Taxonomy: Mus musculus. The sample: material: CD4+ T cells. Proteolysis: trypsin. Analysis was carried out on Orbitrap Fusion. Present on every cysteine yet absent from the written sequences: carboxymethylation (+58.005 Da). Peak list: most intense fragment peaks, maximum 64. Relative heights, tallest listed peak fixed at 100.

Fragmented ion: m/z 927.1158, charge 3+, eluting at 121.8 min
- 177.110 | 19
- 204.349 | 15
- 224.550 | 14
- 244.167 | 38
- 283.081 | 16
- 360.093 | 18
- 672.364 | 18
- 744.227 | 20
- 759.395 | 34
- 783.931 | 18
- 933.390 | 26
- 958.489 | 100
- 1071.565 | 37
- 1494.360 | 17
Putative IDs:
1) CESLVEIYSQLQQEIGAASGELEPK [60%]
Precursor neutral mass: 2778.326 Da
Matched peaks: 244.167 is y2+ | 360.093 is b3-H2O+ | 672.364 is y6+ | 759.395 is y7+ | 958.489 is y10+ | 1071.565 is y11+